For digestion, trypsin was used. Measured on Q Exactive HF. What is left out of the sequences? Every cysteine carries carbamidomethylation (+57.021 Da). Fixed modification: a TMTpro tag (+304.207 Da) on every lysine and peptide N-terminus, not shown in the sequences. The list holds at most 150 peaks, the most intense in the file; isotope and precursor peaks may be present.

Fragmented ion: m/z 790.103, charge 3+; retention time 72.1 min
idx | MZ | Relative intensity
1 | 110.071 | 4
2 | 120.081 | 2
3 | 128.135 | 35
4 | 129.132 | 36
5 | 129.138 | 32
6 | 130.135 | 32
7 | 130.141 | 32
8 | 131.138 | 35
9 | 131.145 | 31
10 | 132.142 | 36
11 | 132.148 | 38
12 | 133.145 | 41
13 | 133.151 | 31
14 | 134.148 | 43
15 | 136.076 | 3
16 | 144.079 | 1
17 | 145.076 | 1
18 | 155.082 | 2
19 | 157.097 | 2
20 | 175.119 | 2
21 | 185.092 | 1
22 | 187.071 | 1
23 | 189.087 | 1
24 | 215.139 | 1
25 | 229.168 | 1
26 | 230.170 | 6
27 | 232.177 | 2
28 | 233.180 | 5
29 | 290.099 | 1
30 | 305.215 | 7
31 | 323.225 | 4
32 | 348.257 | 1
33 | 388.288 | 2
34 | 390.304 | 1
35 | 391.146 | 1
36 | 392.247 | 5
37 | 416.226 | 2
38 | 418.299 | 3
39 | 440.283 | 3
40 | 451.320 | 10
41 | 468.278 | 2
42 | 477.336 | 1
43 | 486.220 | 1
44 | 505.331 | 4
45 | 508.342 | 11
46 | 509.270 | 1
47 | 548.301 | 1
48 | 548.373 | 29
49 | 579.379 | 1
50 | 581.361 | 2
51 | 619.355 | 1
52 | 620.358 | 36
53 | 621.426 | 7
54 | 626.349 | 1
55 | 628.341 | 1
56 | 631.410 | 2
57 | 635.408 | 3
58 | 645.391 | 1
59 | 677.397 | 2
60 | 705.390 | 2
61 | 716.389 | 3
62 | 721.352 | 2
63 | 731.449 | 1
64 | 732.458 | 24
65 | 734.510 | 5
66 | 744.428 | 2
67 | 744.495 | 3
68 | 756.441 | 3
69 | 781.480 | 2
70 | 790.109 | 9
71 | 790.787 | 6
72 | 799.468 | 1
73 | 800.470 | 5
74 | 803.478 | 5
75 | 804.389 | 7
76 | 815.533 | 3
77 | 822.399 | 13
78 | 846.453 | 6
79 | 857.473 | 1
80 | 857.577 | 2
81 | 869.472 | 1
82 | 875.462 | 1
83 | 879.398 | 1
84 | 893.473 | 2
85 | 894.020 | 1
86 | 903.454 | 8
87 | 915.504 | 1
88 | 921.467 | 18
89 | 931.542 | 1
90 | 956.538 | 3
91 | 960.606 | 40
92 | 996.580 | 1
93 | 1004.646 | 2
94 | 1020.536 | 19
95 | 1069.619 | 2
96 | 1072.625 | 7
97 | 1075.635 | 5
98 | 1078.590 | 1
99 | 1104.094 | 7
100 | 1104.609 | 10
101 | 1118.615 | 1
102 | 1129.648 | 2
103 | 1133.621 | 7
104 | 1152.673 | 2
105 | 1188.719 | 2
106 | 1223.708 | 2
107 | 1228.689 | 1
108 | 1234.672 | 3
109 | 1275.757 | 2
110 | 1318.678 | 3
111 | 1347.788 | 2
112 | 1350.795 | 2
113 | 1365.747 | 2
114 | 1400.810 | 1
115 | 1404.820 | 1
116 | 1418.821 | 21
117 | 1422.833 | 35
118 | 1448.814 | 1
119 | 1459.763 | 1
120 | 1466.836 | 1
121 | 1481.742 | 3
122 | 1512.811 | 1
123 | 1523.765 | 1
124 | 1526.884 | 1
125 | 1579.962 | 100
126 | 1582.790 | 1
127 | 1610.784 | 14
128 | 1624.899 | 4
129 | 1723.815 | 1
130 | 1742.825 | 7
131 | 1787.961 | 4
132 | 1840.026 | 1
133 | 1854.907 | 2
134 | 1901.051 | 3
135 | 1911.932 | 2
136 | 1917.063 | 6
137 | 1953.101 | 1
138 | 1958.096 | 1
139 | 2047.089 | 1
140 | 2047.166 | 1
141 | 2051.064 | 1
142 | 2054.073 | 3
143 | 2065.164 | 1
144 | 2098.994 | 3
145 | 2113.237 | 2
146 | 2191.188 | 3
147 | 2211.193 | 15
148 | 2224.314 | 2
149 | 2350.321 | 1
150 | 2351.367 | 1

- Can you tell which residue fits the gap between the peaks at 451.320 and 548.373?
  The observed gap, 97.053, agrees with the residue mass of proline (P), 97.053.

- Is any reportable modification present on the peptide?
  Yes (oxidation on M1).

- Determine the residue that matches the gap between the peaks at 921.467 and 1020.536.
  The interval measures 99.069 and matches valine (V), residue mass 99.068.

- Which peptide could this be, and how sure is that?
  M[Oxidation]GPDTVVITSSDLPSPK
Certainty: 99%

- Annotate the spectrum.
  128.135 reporter
129.132 reporter
129.138 reporter
130.135 reporter
130.141 reporter
131.138 reporter
131.145 reporter
132.142 reporter
132.148 reporter
133.145 reporter
133.151 reporter
134.148 reporter
290.099 int. SSD
305.215 intact tag
391.146 int. TSSD
451.320 y1
509.270 b2
548.373 y2
635.408 y3
721.352 b4
732.458 y4
804.389 b5-H2O
822.399 b5
857.473 b6-CH4SO
893.473 a6
903.454 b6-H2O
921.467 b6
956.538 b7-CH4SO
1020.536 b7
1069.619 b8-CH4SO
1133.621 b8
1234.672 b9
1459.763 b12-CH4SO
1523.765 b12
1917.063 y16

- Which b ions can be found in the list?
  b2, b4, b5, b6, b7, b8, b9 and b12.

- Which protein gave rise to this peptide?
  Pyridoxal kinase (Pdxk, O35331), residues 178 to 194 (other genes whose proteins hold it: 2).

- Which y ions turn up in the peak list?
  y1, y2, y3, y4 and y16.

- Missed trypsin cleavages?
  No.